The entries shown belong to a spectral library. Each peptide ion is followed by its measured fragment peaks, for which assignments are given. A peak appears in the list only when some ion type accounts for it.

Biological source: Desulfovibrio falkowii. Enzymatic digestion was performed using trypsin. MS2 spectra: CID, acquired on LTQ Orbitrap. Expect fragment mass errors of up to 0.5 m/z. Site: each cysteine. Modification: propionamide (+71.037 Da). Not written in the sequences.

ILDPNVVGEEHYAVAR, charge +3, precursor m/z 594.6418
227.30 57 b2
487.77 71 y8^2
519.25 93 y14^3
579.17 117 y5
580.26 25 y5 M+1
721.03 595 y13^2
778.40 999 y14^2
834.80 103 y15^2
ID confidence: confident, 98%

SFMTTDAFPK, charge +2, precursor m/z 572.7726
244.26 124 y2
455.67 99 y8^2
467.04 92 b4
563.59 999 precursor-18^2
678.46 197 y6
779.22 352 y7
910.54 260 y8
998.27 94 b9
ID confidence: fairly confident, 95%

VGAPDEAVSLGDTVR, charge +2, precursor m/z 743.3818
227.96 40 b3
629.69 999 y12^2
660.54 277 y6
693.81 69 y14^2
721.27 195 b8-18
826.28 38 b9
846.47 105 y8
939.55 40 b10
1046.75 504 y10
1161.76 146 y11
1258.59 95 y12
ID confidence: confident, 98%

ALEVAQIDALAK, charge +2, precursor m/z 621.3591
412.97 351 b4
484.04 379 b5
829.38 679 y8
830.56 377 y8 M+1
840.38 271 b8
928.41 999 y9
1024.32 165 b10
1057.59 117 y10
ID confidence: confident, 99%